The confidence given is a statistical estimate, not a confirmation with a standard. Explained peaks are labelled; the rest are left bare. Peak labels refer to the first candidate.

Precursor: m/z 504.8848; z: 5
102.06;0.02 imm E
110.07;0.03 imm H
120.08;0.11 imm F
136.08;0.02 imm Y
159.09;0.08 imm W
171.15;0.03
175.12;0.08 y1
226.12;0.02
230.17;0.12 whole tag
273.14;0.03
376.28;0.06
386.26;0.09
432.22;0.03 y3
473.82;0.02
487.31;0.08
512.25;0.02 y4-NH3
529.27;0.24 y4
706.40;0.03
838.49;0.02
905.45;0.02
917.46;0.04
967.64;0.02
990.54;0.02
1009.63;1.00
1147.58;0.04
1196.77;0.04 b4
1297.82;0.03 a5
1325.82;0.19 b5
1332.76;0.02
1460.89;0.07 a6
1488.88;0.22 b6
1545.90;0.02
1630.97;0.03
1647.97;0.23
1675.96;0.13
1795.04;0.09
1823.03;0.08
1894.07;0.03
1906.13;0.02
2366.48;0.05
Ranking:
  (tmt)-DK(tmt)K(tmt)HEYWFAVPQER [probable]
Modified residues: a TMT 6/10/11-plex tag on the N-terminus, a TMT 6/10/11-plex tag on K2 and a TMT 6/10/11-plex tag on K3
Elemental formula: C109[13C]12H181N26[15N]3O29
Monoisotopic mass: 2519.3894 Da
Share of listed intensity explained: 37%
Backbone bonds with an ion: 6 of 13
Taxon: Homo sapiens
Measured neutral mass: 2519.388 Da

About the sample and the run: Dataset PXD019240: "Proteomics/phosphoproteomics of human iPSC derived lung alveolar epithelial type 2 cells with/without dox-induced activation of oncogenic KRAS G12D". The sample derives from Homo sapiens. Conditions of this sample: strain: iPSC line with NKX2-1 GFP and SFTPC tdTomato reporters; material: iPSC-derived alveolar epithelial type 2 cells; genotype: doxycycline-inducible KRAS G12D in AAVS1; extract: whole proteome; tmt mix: doxycycline vs vehicle. The proteins had been digested by trypsin. The mass spectrometer was Q Exactive HF-X. Where isotope peaks gave a fragment's charge, it was converted to its singly charged m/z.